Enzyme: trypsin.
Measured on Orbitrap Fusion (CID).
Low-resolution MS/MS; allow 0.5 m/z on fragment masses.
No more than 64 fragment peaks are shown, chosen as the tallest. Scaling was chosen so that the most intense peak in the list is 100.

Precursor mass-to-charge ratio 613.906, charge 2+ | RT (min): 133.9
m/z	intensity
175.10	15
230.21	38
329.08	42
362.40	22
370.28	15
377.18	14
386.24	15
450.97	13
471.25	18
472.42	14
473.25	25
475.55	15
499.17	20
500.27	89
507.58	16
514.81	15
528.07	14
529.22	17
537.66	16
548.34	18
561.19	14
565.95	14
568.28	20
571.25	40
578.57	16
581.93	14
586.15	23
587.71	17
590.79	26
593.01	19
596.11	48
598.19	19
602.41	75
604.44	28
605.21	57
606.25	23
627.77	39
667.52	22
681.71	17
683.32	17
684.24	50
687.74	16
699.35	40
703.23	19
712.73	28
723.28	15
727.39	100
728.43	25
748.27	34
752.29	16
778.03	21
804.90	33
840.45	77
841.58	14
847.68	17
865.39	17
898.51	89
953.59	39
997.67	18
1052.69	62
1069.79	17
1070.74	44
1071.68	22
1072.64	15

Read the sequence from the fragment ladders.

Converting the precursor at m/z 613.906 (2+) to neutral mass gives 1225.797 Da.

y-ion ladder, read starting at the C-terminus, from H2O plus a proton (19.018):
y1 175.10: +156.08 = R
y? 500.27: +325.17 = a gap (residues unknown)
y? 728.43: +228.16 = possibly D + L/I, or E + V, or M + P, or N + N
y? 898.51: +170.08 = possibly A + V, or G + L/I
Step from the last y ion to MH+: 328.29 = V with the terminal +229.16

b ions: N-terminus first, starting mass one proton (1.007):
b1 329.08: +328.07 = V with the terminal +229.16
b2 386.24: +57.16 = G
b3 499.17: +112.93 = L/I
b5 727.39: +228.22 = possibly D + L/I, or E + V, or M + P, or N + N
b6 840.45: +113.06 = L/I
b7 953.59: +113.14 = L/I
b8 1052.69: +99.10 = V
Step from the final b ion to the whole peptide (MH+ - H2O): 156.10 = R

That gives [TMT6plex]-VGL[228.22]LLVR; these steps do not settle the rest. L stands for leucine or isoleucine, which have the same mass.

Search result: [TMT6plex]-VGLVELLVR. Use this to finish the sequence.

228.22: VE, 228.111 by calculation
Peptide mass: 1225.796 Da (calculated).

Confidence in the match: 0.99
Matched peaks:
175.10: y1
500.27: y4
728.43: y6
898.51: y8
329.08: b1
386.24: b2
499.17: b3
727.39: b5
840.45: b6
953.59: b7
1052.69: b8
471.25: a3
605.21: prec-18^2+